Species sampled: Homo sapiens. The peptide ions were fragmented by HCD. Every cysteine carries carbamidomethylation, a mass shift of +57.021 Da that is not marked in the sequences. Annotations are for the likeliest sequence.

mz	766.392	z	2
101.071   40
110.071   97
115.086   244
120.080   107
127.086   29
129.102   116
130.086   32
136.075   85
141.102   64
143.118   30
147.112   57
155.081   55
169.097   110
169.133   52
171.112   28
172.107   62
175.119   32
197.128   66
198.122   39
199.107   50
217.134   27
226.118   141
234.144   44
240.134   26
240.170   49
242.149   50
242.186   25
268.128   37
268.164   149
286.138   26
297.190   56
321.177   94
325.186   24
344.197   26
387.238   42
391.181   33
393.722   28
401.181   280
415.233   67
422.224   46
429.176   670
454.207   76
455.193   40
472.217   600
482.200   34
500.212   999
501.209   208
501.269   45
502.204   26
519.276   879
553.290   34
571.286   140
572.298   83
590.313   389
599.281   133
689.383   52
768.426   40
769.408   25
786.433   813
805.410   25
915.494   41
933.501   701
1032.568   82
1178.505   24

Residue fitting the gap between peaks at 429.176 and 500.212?
A difference of 71.036 is observed; it matches alanine (A), residue mass 71.037.

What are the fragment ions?
147.112 y1, 234.144 y2, 321.177 y3, 422.224 y4, 519.276 y5, 590.313 y6, 689.383 y7, 786.433 y8, 393.722 y8 2+, 933.501 y9, 1032.568 y10, 429.176 b4, 500.212 b5, 599.281 b6, 129.102 y1-H2O, 130.086 y1-NH3, 501.269 y5-H2O, 572.298 y6-H2O, 768.426 y8-H2O, 769.408 y8-NH3, 915.494 y9-H2O, 482.200 b5-H2O, 401.181 a4, 472.217 a5, 571.286 a6, 127.086 internal GP-CO, 141.102 internal PA-CO, 143.118 internal AV-CO, 155.081 internal GP, 169.097 internal PA, 169.133 internal PV-CO, 171.112 internal AV, 197.128 internal PV, 199.107 internal PT, 226.118 internal GPA, 268.128 internal PTS-H2O, 268.164 internal PAV, 286.138 internal PTS, 325.186 internal GPAV, 344.197 internal VFP, 415.233 internal PAVF, 101.071 imm(Q), 120.080 imm(F), 136.075 imm(Y)

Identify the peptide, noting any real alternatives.
[Gln->pyro-Glu]-QYGPAVFPVAPTSSK
Probability correct: 99%

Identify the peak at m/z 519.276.
The ion y5 gives the peak at m/z 519.276; it corresponds to the last 5 residues (PTSSK), charge 1+.

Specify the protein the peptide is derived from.
Ubiquitin-associated protein 2-like (UBAP2L, Q14157), residues 925 to 939.